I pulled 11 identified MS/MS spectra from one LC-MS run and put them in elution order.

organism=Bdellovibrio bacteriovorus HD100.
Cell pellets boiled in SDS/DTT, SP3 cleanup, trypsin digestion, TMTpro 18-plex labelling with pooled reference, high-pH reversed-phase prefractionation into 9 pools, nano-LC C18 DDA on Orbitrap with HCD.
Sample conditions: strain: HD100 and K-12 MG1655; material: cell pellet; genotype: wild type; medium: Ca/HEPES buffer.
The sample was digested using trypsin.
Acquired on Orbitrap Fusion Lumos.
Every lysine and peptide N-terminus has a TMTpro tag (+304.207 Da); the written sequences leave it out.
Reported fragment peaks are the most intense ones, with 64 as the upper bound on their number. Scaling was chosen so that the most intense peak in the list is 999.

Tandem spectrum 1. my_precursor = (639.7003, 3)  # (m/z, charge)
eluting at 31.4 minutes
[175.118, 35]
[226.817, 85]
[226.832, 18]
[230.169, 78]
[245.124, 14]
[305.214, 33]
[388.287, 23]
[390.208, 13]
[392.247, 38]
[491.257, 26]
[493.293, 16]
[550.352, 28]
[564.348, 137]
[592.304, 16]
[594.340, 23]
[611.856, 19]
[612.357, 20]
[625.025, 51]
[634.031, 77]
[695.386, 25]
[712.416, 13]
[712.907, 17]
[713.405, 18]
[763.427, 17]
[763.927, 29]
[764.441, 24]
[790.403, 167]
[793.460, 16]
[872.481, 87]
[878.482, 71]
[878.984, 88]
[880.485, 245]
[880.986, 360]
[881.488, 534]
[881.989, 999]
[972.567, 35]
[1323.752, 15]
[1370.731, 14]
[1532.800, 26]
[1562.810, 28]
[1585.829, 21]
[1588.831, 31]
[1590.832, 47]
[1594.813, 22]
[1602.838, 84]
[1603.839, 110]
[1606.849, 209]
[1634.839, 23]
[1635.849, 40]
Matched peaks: 790.403 is y8, 564.348 is b5^2+, 634.031 is precursor-17^3+, 392.247 is b1, 175.118 is y1, 305.214 is tag ion, 763.927 is y12^2+ 13C, 491.257 is y5, 695.386 is b4, 764.441 is b9^2+, 594.340 is b3, 612.357 is y9^2+ 13C, 611.856 is y9^2+, 713.405 is y11^2+ 13C, 712.907 is y11^2+, 763.427 is y12^2+, 493.293 is b2, 592.304 is y6, 1323.752 is y10, 245.124 is y2-17, 390.208 is y4
Peptide call: STTTKPTTTGASR [very high]
PTMs: only the fixed ones; Mass error: -1.7 ppm; Species: Bdellovibrio bacteriovorus

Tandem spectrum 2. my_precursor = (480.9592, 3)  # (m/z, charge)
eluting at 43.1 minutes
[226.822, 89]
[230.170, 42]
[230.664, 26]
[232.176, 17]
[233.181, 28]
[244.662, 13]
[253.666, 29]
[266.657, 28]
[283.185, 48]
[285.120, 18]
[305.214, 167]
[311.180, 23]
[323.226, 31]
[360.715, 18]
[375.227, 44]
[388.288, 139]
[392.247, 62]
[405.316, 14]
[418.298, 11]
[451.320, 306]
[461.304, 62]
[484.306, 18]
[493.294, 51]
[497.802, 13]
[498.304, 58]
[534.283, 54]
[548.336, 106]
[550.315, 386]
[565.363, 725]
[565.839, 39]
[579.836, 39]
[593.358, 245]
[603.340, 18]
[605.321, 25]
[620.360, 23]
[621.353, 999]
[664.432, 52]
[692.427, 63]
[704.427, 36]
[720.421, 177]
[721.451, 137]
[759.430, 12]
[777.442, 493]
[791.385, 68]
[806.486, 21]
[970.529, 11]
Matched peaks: 621.353 is b4, 565.363 is y2, 777.442 is b6, 550.315 is b3, 451.320 is y1, 593.358 is a4, 720.421 is b5, 305.214 is tag ion, 721.451 is y4, 548.336 is y2-17, 692.427 is a5, 392.247 is b1, 664.432 is y3, 493.294 is b2, 283.185 is y2^2+, 704.427 is y4-17, 603.340 is b4-18, 759.430 is b6-18
Peptide call: STGAVGVNK [very high]
PTMs: only the fixed ones; Mass error: -2.5 ppm; Species: Bdellovibrio bacteriovorus

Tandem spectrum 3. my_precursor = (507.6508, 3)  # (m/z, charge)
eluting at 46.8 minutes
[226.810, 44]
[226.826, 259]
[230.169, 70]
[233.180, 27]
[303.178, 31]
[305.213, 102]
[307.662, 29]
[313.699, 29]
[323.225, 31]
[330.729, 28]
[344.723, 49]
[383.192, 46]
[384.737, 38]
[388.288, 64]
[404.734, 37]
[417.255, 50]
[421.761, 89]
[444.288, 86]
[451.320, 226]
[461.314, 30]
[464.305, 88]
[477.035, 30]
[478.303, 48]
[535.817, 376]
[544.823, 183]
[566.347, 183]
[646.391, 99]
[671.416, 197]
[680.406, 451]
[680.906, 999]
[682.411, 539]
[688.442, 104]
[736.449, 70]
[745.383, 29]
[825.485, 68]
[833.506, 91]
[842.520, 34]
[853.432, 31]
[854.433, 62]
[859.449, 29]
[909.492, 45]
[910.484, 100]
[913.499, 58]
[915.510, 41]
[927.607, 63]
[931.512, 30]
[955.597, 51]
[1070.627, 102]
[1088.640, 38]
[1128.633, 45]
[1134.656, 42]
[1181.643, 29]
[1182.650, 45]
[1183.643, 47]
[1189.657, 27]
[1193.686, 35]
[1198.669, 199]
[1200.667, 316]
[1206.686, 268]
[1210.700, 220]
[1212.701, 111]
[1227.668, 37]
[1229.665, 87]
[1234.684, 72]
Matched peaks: 535.817 is b7^2+, 451.320 is y1, 671.416 is b3-17, 566.347 is y2, 688.442 is b3, 305.213 is tag ion, 1070.627 is b7, 833.506 is y5, 421.761 is b5^2+, 736.449 is y4, 825.485 is b5-17, 927.607 is a6, 955.597 is b6, 417.255 is y5^2+, 344.723 is b3^2+, 478.303 is b6^2+, 383.192 is internal-PGID, 384.737 is b4-17^2+, 842.520 is b5, 461.314 is b1
Peptide call: RINPGIDK [very high]
PTMs: only the fixed ones; Mass error: -1.7 ppm; Species: Bdellovibrio bacteriovorus

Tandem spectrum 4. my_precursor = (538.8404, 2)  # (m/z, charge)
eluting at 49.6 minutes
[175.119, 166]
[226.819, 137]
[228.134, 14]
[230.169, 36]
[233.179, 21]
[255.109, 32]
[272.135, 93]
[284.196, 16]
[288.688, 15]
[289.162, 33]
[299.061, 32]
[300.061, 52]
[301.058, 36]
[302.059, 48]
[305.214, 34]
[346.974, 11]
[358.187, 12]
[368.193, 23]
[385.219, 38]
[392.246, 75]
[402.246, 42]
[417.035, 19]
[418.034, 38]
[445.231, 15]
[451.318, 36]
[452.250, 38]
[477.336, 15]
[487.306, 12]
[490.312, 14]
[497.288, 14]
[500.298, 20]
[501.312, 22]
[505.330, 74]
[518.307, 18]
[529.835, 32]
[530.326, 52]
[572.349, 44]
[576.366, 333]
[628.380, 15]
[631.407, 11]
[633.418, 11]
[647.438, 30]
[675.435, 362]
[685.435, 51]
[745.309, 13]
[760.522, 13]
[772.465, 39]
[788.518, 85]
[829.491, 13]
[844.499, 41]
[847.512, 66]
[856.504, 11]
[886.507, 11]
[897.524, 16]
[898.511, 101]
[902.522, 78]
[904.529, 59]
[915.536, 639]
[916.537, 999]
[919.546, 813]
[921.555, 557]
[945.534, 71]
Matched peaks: 675.435 is b4, 576.366 is b3, 175.119 is y1, 272.135 is y2-17, 788.518 is b5, 392.246 is b1, 505.330 is b2, 530.326 is precursor-17^2+, 685.435 is y6, 572.349 is y5, 402.246 is y3, 385.219 is y3-17, 305.214 is tag ion, 289.162 is y2, 529.835 is precursor-18^2+, 647.438 is a4, 501.312 is y4, 284.196 is internal-IAV, 477.336 is a2, 760.522 is a5
Peptide call: SIAVINR [very high]
PTMs: only the fixed ones; Mass error: -1.1 ppm; Species: Bdellovibrio bacteriovorus

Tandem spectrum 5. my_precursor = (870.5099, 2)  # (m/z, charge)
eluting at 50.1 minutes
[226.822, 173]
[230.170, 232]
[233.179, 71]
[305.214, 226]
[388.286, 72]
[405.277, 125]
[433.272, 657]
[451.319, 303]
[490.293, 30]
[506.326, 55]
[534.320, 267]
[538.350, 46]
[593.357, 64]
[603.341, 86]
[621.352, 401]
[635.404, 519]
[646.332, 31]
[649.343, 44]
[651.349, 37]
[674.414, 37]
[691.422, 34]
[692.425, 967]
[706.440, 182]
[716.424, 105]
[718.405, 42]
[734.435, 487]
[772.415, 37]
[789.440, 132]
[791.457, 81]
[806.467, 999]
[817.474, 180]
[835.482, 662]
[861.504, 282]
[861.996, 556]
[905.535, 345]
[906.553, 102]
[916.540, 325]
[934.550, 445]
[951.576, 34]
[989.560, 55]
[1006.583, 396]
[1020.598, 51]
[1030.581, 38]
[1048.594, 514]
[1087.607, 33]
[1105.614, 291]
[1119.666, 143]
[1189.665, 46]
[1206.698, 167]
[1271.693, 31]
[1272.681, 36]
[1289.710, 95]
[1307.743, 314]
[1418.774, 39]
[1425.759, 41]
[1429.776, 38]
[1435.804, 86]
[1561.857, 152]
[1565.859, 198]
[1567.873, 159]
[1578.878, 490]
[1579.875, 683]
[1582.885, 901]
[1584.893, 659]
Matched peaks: 806.467 is y5, 692.425 is y4, 835.482 is b5, 433.272 is b1, 861.996 is precursor-17^2+, 635.404 is y3, 1048.594 is b7, 734.435 is b4, 934.550 is b6, 621.352 is b3, 1006.583 is y7, 905.535 is y6, 916.540 is b6-18, 1307.743 is y10, 451.319 is y1, 1105.614 is b8, 861.504 is precursor-18^2+, 534.320 is b2, 305.214 is tag ion, 706.440 is a4, 817.474 is b5-18, 1206.698 is y9, 1119.666 is y8, 789.440 is y5-17, 405.277 is a1, 716.424 is b4-18, 906.553 is a6, 1289.710 is b10, 603.341 is b3-18, 593.357 is a3, 506.326 is a2, 989.560 is y7-17, 1020.598 is a7, 538.350 is y2, 1189.665 is y9-17, 1030.581 is b7-18, 674.414 is y4-18, 1272.681 is b10-17, 1087.607 is b8-18, 1271.693 is b10-18
Peptide call: QTSLTVNGPSK [very high]
PTMs: only the fixed ones; Mass error: -1.3 ppm; Species: Bdellovibrio bacteriovorus

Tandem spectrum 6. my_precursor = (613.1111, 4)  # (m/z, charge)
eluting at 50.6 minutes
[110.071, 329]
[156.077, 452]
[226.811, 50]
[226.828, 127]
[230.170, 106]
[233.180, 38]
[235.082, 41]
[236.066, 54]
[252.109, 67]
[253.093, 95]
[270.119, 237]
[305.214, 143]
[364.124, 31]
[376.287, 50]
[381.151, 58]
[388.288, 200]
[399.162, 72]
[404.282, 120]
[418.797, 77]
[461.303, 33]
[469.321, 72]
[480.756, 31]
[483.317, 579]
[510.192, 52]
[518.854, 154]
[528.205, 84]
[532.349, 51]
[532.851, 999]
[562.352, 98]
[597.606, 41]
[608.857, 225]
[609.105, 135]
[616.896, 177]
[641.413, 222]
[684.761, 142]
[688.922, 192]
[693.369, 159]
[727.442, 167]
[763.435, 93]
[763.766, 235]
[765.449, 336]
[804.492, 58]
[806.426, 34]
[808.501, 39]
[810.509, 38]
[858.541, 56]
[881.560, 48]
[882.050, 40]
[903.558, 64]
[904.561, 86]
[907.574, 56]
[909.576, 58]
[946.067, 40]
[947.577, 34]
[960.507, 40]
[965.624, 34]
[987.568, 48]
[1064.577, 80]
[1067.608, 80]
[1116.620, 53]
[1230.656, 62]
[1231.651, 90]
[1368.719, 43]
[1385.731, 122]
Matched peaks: 532.851 is b4^2+, 483.317 is b3^2+, 156.077 is y1, 765.449 is b13^3+, 110.071 is imm H, 270.119 is y2, 608.857 is precursor-17^4+, 641.413 is b10^3+, 688.922 is b8^2+, 616.896 is b6^2+, 727.442 is b12^3+, 693.369 is y10^2+, 305.214 is tag ion, 609.105 is precursor-17^4+ 13C, 1385.731 is y10, 404.282 is b1, 562.352 is internal-KE, 253.093 is y2-17, 528.205 is y4, 418.797 is b2^2+, 399.162 is y3, 252.109 is y2-18, 381.151 is y3-18, 858.541 is internal-PAGSLK, 510.192 is y4-18, 376.287 is a1, 960.507 is y5, 965.624 is b3, 480.756 is y5^2+
Peptide call: VKEVPAGSLKEENH [very high]
PTMs: only the fixed ones; Mass error: -0.2 ppm; Species: Bdellovibrio bacteriovorus

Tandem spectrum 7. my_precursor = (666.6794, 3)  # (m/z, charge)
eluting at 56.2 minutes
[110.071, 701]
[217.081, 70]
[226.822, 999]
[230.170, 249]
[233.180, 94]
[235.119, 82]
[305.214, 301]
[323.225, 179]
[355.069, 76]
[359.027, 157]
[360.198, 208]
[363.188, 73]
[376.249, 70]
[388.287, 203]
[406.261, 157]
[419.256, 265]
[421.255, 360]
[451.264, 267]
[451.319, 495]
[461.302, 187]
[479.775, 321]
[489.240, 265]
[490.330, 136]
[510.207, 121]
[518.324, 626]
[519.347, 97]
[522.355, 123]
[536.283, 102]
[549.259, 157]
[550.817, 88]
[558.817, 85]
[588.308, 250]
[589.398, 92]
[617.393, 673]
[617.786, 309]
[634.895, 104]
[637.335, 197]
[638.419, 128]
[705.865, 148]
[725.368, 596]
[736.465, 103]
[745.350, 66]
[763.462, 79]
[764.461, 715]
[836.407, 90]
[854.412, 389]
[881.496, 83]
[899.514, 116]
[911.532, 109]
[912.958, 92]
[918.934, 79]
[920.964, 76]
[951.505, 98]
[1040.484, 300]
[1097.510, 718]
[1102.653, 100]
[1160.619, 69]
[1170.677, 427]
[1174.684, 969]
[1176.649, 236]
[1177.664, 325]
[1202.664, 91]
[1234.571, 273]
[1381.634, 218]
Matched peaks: 1097.510 is y9, 764.461 is b4, 110.071 is imm H, 617.393 is b3, 518.324 is b2, 725.368 is y6, 854.412 is y7, 479.775 is b6^2+, 617.786 is y10^2+, 305.214 is tag ion, 1040.484 is y8, 1234.571 is y10, 451.264 is b5^2+, 489.240 is y4, 419.256 is b1, 588.308 is y5, 1381.634 is y11, 360.198 is y3, 637.335 is b8^2+, 549.259 is y9^2+, 705.865 is b9^2+, 490.330 is a2, 510.207 is internal-HGWE, 736.465 is a4, 589.398 is a3, 836.407 is y7-18, 363.188 is y6^2+
Peptide call: NVVFHGWEHVENAR [very high]
PTMs: only the fixed ones; Mass error: -1.4 ppm; Species: Bdellovibrio bacteriovorus

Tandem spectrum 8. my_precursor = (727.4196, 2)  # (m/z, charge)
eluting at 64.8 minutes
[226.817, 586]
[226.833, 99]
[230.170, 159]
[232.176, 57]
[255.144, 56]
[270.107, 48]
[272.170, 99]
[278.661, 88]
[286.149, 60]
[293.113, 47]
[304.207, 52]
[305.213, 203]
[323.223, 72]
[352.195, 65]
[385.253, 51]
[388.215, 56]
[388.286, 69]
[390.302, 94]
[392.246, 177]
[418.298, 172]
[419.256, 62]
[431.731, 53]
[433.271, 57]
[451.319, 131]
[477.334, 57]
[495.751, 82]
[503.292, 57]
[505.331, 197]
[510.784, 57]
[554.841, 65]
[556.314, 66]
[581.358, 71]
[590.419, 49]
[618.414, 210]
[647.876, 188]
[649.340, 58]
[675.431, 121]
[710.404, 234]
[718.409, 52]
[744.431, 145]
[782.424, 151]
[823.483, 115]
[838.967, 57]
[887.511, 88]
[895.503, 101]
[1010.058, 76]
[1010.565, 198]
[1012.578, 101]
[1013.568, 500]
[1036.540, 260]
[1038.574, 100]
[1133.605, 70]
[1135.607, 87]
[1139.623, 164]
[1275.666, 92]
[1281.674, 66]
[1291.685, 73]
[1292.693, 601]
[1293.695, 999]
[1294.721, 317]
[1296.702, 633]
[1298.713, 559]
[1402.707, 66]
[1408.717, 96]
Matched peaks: 1036.540 is y8, 710.404 is b3, 305.213 is tag ion, 418.298 is b1, 744.431 is y6, 823.483 is b4, 1038.574 is b6, 390.302 is a1, 581.358 is b2, 286.149 is y2-17, 503.292 is y4, 718.409 is precursor-18^2+
Peptide call: IYELQSIQR [high]
PTMs: only the fixed ones; Mass error: -1.0 ppm; Species: Bdellovibrio bacteriovorus
Probably co-isolated: SLIGPDGEQYKLPR [z=3] - 272.170 is y2, 385.253 is y3, 505.331 is b2, 618.414 is b3, 675.431 is b4, 887.511 is b6

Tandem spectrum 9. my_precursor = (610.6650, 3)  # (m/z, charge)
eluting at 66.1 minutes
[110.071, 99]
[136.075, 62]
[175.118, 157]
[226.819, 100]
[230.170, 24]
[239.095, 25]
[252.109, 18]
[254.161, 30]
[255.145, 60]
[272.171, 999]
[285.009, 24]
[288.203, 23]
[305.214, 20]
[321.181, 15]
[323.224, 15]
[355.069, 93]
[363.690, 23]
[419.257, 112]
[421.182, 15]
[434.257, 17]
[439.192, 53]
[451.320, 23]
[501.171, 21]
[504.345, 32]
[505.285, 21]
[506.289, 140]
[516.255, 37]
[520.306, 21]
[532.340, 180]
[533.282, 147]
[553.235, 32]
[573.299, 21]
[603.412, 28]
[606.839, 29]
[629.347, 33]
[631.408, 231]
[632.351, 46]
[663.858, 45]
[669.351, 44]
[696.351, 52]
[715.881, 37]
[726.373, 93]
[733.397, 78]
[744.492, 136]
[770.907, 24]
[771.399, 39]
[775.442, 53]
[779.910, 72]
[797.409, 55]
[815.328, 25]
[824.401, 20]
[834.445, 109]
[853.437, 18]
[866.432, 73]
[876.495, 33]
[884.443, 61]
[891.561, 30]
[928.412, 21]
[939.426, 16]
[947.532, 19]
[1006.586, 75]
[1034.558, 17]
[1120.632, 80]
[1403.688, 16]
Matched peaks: 272.171 is y2, 631.408 is b3, 532.340 is b2, 175.118 is y1, 744.492 is b4, 419.257 is b1, 110.071 is imm H, 1120.632 is b7, 1006.586 is b6, 779.910 is b11^2+, 255.145 is y2-17, 439.192 is internal-HSVD, 663.858 is b9-18^2+, 771.399 is b11-17^2+, 629.347 is b8^2+, 504.345 is a2, 254.161 is y2-18, 891.561 is b5, 603.412 is a3, 770.907 is b11-18^2+, 573.299 is y5, 305.214 is tag ion, 824.401 is y7, 252.109 is internal-NH, 939.426 is y8
Peptide call: NLVIFDNHSVDPR [very high]
PTMs: only the fixed ones; Mass error: -1.3 ppm; Species: Bdellovibrio bacteriovorus
Probably co-isolated: NSYGASLTTVPNFR [z=3] - 506.289 is b2, 533.282 is y4, 632.351 is y5, 669.351 is b3, 726.373 is b4, 733.397 is y6, 797.409 is b5, 834.445 is y7, 884.443 is b6, 947.532 is y8, 1034.558 is y9

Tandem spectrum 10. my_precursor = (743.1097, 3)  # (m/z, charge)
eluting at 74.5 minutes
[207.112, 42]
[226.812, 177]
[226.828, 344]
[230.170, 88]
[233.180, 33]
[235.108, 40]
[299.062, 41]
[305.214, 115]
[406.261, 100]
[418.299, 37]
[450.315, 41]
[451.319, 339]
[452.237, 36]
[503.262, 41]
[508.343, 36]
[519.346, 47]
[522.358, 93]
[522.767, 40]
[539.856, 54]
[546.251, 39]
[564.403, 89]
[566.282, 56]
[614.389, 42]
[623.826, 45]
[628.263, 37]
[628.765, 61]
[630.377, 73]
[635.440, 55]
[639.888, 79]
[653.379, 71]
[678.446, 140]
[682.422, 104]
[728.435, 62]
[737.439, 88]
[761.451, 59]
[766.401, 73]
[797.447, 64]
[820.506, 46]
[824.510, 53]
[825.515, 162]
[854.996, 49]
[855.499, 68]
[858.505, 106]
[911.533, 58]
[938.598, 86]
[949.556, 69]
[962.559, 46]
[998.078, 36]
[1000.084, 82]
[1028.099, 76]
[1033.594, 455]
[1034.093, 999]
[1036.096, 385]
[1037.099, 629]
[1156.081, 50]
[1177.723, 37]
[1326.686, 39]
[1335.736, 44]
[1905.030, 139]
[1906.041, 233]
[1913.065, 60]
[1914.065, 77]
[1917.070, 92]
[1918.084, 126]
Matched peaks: 451.319 is y1, 305.214 is tag ion, 406.261 is b1, 522.358 is y2, 737.439 is precursor-17^3+, 639.888 is y9^2+, 949.556 is b6, 855.499 is y13^2+ 13C, 911.533 is y14^2+, 635.440 is y3, 854.996 is y13^2+, 519.346 is b2, 820.506 is b5, 1177.723 is y8
Peptide call: TITSLETGTIRDLAK [high]
PTMs: only the fixed ones; Mass error: -0.3 ppm; Species: Bdellovibrio bacteriovorus

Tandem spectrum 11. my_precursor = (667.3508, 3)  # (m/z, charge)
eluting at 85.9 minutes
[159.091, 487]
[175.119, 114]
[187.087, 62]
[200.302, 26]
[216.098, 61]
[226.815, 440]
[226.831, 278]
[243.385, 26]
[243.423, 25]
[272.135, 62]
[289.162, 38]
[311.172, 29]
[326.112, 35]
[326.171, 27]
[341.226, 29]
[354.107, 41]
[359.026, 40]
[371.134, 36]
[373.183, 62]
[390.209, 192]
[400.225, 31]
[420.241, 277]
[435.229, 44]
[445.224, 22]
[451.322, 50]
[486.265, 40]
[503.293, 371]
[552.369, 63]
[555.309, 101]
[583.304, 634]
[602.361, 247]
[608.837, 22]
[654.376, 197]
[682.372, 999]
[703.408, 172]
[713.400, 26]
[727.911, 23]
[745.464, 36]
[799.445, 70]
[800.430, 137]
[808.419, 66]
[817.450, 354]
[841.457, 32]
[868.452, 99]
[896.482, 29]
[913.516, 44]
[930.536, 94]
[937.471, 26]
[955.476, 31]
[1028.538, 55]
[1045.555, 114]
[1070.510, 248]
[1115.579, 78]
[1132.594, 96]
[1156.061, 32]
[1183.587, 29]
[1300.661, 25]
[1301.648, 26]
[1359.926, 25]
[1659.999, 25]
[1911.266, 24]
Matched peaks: 682.372 is b3, 583.304 is b2, 159.091 is imm W, 503.293 is y4, 817.450 is y7, 420.241 is b1, 1070.510 is b6, 602.361 is y5, 654.376 is a3, 390.209 is y3, 703.408 is y6, 800.430 is y7-17, 1045.555 is y9, 175.119 is y1, 555.309 is a2, 868.452 is b4, 1132.594 is y10, 930.536 is y8, 799.445 is y7-18, 373.183 is y3-17, 272.135 is y2-17, 216.098 is internal-NT, 1028.538 is y9-17, 913.516 is y8-17, 486.265 is y4-17, 289.162 is y2, 955.476 is b5, 400.225 is y7-18^2+, 1183.587 is b7, 1301.648 is y11-17, 937.471 is b5-18, 1300.661 is y11-18
Peptide call: DYVWSDLNTVLTNR [very high]
PTMs: only the fixed ones; Mass error: -1.5 ppm; Species: Bdellovibrio bacteriovorus